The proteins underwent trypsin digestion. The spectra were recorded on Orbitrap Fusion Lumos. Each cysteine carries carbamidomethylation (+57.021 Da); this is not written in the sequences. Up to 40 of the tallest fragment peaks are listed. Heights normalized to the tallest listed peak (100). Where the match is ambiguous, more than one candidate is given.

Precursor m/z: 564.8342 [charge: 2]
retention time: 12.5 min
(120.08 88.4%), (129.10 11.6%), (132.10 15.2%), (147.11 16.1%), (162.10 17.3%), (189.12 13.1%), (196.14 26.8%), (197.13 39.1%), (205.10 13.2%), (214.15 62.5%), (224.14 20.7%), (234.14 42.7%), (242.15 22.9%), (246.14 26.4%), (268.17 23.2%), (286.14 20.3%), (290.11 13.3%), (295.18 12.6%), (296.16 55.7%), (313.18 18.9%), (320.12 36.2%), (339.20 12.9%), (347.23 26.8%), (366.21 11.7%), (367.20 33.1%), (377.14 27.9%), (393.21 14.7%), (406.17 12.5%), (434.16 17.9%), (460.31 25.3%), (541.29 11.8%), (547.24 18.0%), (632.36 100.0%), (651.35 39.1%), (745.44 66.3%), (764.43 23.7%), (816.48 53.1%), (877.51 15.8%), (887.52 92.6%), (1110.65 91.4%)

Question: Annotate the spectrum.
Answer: y1-H2O 129.10; y1 147.11; a2 214.15; b2-H2O 224.14; y2 234.14; b2 242.15; int. LGD 286.14; b3-H2O 295.18; b3-NH3 296.16; b3 313.18; y3 347.23; b4-H2O 366.21; b4-NH3 367.20; y4 460.31; y6 632.36; b7-H2O 651.35; y7 745.44; b8-H2O 764.43; y8 816.48; b9-H2O 877.51; y9 887.52

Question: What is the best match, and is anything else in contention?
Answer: QLAALGDILSK (prob. 0.99)